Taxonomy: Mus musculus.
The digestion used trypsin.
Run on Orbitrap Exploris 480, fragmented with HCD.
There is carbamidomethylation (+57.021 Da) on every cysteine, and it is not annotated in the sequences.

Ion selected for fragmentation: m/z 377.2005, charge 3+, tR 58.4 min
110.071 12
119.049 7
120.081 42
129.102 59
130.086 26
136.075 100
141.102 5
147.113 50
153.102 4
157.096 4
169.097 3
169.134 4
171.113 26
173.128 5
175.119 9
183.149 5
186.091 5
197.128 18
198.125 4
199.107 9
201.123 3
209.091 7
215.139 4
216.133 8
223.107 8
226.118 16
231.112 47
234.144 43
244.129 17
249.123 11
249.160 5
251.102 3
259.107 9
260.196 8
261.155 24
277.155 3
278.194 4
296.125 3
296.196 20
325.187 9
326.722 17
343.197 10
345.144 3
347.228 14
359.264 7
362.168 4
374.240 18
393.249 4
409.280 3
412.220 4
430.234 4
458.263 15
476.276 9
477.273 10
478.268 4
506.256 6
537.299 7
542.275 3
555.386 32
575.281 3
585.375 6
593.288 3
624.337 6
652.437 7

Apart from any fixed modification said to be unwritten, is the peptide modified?
No.

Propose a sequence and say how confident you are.
DKVYSYLNK
Match probability: 99%

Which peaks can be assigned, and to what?
y1	147.11
y2	261.16
y3	374.24
y4	537.30
y5	624.34
b2	244.13
b3	343.20
b4	506.26
b5	593.29
y1-H2O	129.10
y1-NH3	130.09
b2-H2O	226.12
b3-H2O	325.19
b5-H2O	575.28
a2	216.13
a4	478.27
immonium Y	136.08

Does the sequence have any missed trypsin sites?
1 skipped, after K2.

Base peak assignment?
m/z 136.075 is immonium Y: the immonium ion of tyrosine.

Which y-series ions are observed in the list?
y1, y2, y3, y4 and y5.